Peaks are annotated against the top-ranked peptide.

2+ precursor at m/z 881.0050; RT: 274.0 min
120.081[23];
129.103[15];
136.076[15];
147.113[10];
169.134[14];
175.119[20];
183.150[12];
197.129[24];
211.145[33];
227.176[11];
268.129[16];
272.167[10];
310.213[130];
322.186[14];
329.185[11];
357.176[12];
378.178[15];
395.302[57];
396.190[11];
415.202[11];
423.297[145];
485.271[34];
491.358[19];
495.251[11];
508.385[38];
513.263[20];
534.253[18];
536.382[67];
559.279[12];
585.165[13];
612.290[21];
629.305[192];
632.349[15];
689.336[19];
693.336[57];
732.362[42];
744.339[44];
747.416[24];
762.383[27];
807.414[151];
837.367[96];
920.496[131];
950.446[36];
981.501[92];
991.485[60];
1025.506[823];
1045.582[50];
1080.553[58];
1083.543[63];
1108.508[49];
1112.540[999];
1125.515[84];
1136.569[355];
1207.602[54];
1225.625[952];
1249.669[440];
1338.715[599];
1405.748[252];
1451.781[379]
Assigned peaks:
* 136.08 = imm(Y)
* 169.13 = PV-CO internal
* 175.12 = y_1
* 183.15 = a_2
* 197.13 = PV internal
* 211.15 = b_2
* 227.18 = LL internal
* 310.21 = b_3
* 357.18 = LDQ internal
* 395.30 = a_4
* 423.30 = b_4
* 508.39 = a_5
* 513.26 = y_8^2+
* 536.38 = b_5
* 629.31 = y_4
* 744.34 = y_5
* 1025.51 = y_8
* 1112.54 = y_9
* 1225.63 = y_10
* 1338.72 = y_11
* 1451.78 = y_12
Suggested sequence: LPVLLLSPALDQYYR
Certainty: 0.99
Mods: none
Chemical formula: C84H133N19O22
Calculated monoisotopic mass: 1759.9873 Da
Precursor mass error: +4.6 ppm
Explained intensity: 65%
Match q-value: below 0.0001
Taxon: Toxoplasma gondii
Order not shown by the fragments: L1-P2, P8-L10, Q12-Y14

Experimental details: Organisms in this study: Homo sapiens and Toxoplasma gondii RH. Sample conditions: strain: RH AP2XII-1 mAID / AP2XI-2 mAID; material: infected human foreskin fibroblast cells; genotype: AP2XII-1 and AP2XI-2 conditional double knockdown (auxin-inducible degron); treatment: indole-3-acetic acid (AP2 depletion); time: 48 h; medium: DMEM with 10% fetal bovine serum. The peptides result from digestion with trypsin. Spectra from Q Exactive HF.